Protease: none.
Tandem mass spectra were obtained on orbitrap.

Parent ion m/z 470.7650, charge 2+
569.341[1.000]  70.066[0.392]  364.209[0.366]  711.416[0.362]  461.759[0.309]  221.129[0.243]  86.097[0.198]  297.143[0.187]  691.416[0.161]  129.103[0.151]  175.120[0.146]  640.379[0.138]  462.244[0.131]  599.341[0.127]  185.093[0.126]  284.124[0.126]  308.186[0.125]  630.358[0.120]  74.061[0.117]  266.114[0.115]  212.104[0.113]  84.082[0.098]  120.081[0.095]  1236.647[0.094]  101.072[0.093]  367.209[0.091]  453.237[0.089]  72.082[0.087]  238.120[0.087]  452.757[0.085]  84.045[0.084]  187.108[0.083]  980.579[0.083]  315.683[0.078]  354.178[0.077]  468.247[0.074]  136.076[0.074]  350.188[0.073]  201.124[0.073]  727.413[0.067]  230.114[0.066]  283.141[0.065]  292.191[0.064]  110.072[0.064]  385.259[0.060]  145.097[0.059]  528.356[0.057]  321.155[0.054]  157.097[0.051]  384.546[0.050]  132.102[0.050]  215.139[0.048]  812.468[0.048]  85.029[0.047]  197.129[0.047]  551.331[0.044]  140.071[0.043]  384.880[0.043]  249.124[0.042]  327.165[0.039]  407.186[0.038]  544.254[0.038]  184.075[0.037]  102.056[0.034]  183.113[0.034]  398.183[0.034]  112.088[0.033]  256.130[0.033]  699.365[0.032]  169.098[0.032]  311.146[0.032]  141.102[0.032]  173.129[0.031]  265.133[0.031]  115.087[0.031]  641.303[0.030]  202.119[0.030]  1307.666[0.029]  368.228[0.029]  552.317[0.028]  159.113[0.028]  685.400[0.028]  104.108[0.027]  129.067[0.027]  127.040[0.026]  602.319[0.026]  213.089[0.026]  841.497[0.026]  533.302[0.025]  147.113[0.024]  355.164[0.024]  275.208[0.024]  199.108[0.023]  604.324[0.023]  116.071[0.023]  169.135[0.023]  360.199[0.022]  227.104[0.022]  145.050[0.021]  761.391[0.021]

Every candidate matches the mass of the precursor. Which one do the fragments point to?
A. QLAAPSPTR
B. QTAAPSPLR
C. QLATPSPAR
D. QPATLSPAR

(B)
A count of matched b and y ions gives 4 for A, 7 for B, 4 for C and 2 for D.

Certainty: confident
Peaks accounted for: 70.066 P immonium, 74.061 T immonium, 84.045 Q-NH3 immonium, 86.097 L/I immonium, 101.072 a(1), 112.088 R-NH3 immonium, 141.102 internal AP-CO, 157.097 internal PS-CO, 169.098 internal AP, 175.120 y(1), 185.093 internal PS, 202.119 a(2), 212.104 b(2)-H2O, 213.089 b(2)-NH3, 230.114 b(2), 238.120 internal APS-H2O, 256.130 internal APS, 283.141 b(3)-H2O, 284.124 b(3)-NH3, 327.165 internal AAPS, 354.178 b(4)-H2O, 355.164 b(4)-NH3, 368.228 y(3)-NH3, 385.259 y(3), 461.759 precursor-H2O²⁺, 551.331 y(5)-H2O, 552.317 y(5)-NH3, 569.341 y(5), 640.379 y(6), 711.416 y(7), 812.468 y(8)